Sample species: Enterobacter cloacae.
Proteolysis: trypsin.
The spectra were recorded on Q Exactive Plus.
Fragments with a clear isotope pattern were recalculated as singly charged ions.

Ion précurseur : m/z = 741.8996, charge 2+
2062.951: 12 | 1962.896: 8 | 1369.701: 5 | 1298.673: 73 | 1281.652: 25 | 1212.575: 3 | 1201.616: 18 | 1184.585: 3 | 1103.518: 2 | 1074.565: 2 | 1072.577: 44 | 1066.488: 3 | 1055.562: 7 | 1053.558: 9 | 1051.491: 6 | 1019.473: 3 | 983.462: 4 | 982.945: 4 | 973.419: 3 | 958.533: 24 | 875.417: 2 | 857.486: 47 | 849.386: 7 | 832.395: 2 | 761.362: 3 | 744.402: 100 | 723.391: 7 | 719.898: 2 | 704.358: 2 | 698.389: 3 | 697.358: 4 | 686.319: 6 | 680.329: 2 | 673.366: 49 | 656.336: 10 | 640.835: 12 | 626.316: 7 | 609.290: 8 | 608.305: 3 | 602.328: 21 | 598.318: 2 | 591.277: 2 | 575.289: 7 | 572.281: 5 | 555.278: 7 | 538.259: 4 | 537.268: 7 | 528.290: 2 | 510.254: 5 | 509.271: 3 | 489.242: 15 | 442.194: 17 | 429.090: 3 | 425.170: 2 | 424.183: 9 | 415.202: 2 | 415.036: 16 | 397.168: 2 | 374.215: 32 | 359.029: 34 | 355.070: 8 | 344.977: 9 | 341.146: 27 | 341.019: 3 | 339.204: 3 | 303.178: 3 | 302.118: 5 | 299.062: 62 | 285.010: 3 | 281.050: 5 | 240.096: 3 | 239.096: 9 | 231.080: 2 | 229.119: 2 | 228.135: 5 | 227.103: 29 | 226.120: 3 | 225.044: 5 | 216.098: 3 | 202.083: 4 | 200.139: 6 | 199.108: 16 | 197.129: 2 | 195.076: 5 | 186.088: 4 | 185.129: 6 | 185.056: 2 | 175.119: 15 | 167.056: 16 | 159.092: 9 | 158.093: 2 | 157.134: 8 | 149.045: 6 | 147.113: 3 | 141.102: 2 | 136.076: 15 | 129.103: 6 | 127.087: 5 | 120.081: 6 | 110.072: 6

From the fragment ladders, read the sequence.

Charge 2+ and m/z 741.8996 put the neutral mass of the precursor at 1481.785 Da.

y-ion series, C-terminus onward, starting at 19.018 (water plus a proton):
y1 175.119: +156.101 = R
y(n) 303.178: +128.059 = a gap consistent with Q, or A + G
y(n) 374.215: +71.037 = A
y(n) 489.242: +115.027 = D
y(n) 602.328: +113.086 = L/I
y(n) 673.366: +71.038 = A
y(n) 744.402: +71.036 = A
y(n) 857.486: +113.084 = L/I
y(n) 958.533: +101.047 = T
y(n) 1072.577: +114.044 = N
y(n) 1201.616: +129.039 = E
y(n) 1298.673: +97.057 = P
y(n) 1369.701: +71.028 = A
What is left from the last y ion to MH+: 113.09 = L/I

b ladder, read from the N-terminal end, beginning with a proton (1.007):
b2 185.129: +184.122 = a gap consistent with A + L/I
b(n) 626.316: +441.187 = a gap, not read here

Partial sequence: LAPENTLAALDA(128.059 Da)R. L is written for L/I.

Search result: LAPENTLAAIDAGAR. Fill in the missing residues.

128.059: GA, 128.059 by calculation
Calculated mass 1481.784 Da; observed 1481.785 Da.

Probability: 99%
Assignments: a2 at 157.134; y1-NH3 at 158.093; y1 at 175.119; b2 at 185.129; int PE-CO at 199.108; int NT at 216.098; int PE at 227.103; int ID at 229.119; y3 at 303.178; int PEN at 341.146; y4 at 374.215; int PENT at 442.194; y5 at 489.242; int PENTL at 555.278; a6 at 598.318; y6 at 602.328; b6-H2O at 608.305; b6-NH3 at 609.290; b6 at 626.316; y13-H2O(2+) at 640.835; y7-NH3 at 656.336; y7 at 673.366; y8 at 744.402; y9 at 857.486; y10 at 958.533; y11 at 1072.577; y12-NH3 at 1184.585; y12 at 1201.616; y13-NH3 at 1281.652; y13 at 1298.673; y14 at 1369.701